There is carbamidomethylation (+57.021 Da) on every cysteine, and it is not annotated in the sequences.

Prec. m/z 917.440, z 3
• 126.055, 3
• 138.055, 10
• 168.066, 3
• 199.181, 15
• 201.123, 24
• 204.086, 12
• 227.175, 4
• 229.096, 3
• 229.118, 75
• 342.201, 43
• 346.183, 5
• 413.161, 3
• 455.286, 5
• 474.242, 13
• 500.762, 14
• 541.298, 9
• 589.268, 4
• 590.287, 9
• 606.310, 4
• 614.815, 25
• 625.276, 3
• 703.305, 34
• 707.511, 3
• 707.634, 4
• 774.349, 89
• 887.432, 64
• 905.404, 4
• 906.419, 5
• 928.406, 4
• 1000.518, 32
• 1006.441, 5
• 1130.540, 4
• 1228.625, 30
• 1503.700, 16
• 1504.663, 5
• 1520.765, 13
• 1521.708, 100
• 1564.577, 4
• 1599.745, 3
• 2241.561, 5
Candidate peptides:
* GTTYSCVGVFQHGKVEIIANDQGNR (prob. 90%)
Modified residues: only the fixed ones
Chemical formula: C117H184N36O39S
Explained intensity: 68%
Bond coverage: 8 of 24
Observed mass: 2749.298 Da
Annotation: 774.349 = y7; 229.118 = internal VE; 887.432 = y8; 342.201 = internal VEI; 703.305 = y6; 1000.518 = y9; 1228.625 = y11; 614.815 = y11²⁺; 201.123 = internal VE-CO; 199.181 = internal II-CO; 500.762 = y9²⁺; 474.242 = y4; 346.183 = y3; 455.286 = internal VEII; 1130.540 = b21-NH3²⁺; 227.175 = internal II; 589.268 = y5

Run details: Sample origin: Homo sapiens. MS2 fragmentation method: HCD.